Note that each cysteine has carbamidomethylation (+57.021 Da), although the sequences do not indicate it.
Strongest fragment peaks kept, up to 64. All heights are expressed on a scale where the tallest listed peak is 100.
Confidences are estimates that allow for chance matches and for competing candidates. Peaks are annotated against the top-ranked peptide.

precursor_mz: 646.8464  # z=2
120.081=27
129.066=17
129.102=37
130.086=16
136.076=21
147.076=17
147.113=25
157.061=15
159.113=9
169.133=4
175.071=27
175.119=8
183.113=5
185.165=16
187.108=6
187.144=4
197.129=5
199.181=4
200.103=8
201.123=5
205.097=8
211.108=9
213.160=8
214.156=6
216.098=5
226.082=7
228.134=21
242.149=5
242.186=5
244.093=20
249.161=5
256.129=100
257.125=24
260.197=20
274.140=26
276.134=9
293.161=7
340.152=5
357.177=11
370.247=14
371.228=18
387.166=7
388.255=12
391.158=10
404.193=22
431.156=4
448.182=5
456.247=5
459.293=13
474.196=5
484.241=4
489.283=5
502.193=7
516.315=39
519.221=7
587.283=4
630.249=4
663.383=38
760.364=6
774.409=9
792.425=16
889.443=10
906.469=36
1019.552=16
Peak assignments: {"120.081": "imm. F", "129.066": "internal GA", "129.102": "y1-H2O", "130.086": "y1-NH3", "147.076": "a2", "147.113": "y1", "157.061": "b2-H2O", "159.113": "internal SV-CO", "175.071": "b2", "185.165": "internal VL-CO", "187.108": "internal SV", "200.103": "internal AQ", "205.097": "internal FG", "213.160": "internal VL", "214.156": "internal QI-CO", "216.098": "internal NE-CO", "226.082": "internal NE-H2O", "228.134": "internal LN", "242.149": "internal QI", "242.186": "y2-H2O", "244.093": "internal NE", "256.129": "b3-H2O", "257.125": "internal GAQ", "260.197": "y2", "274.140": "b3", "276.134": "internal FGA", "357.177": "internal LNE", "370.247": "y3-H2O", "371.228": "y3-NH3", "388.255": "y3", "404.193": "internal FGAQ", "448.182": "internal NEFG", "456.247": "internal VLNE", "459.293": "y4", "484.241": "b5-NH3", "516.315": "y5", "663.383": "y6", "774.409": "y7-H2O", "792.425": "y7", "889.443": "y8-NH3", "906.469": "y8", "1019.552": "y9"}
Possible identities:
1. SSVLNEFGAQIK - near certain
Chemical formula: C57H93N15O19; Precursor mass error: +0.8 ppm; Intensity explained: 84%; Bonds covered: 10 of 11; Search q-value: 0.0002; From protein: Citrate lyase acyl carrier protein (citD, Q73M76); Taxon: Treponema denticola; Neutral mass: 1291.678 Da; Order taken from the database: none

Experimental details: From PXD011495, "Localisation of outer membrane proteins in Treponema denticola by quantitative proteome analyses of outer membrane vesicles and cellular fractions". Taxonomy: Treponema denticola ATCC 35405. The protease used was trypsin. Analysis was carried out on Q Exactive.